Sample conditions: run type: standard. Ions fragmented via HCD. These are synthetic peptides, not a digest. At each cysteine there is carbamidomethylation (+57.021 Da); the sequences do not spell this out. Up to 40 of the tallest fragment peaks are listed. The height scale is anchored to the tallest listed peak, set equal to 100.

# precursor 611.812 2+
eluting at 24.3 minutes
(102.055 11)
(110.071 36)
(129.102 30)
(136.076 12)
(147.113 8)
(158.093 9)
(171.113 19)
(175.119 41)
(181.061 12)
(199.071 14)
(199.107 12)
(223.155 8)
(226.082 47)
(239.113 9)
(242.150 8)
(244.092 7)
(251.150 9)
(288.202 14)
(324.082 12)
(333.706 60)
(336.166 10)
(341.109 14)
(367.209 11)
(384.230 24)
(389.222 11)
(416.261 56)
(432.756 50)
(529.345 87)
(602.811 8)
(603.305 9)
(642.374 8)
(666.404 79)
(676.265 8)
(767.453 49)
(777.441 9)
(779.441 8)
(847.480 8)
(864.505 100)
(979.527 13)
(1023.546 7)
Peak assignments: y7+ 864.505, y4+ 529.345, y5+ 666.404, y5++ 333.706, y3+ 416.261, y7++ 432.756, y6+ 767.453, b2-H2O+ 226.082, y1+ 175.119, H immonium 110.071, y6++ 384.230, PT-CO internal 171.113, b3-H2O+ 341.109, y2+ 288.202, y8+ 979.527, PT internal 199.107, a1+ 102.055, PTH internal 336.166, parent-NH3++ 603.305, HI internal 251.150, TH internal 239.113, y1-NH3+ 158.093, HI-CO internal 223.155, parent-H2O++ 602.811, b6-H2O+ 676.265, y7-NH3+ 847.480, IQ internal 242.150, b2+ 244.092
Best hit: ENDPTHIQLR
Probability: 99%
Other possibilities: none in contention
Mods: none; Elemental formula: C51H83N17O18; Share of listed intensity explained: 85%; Precursor neutral mass: 1221.609 Da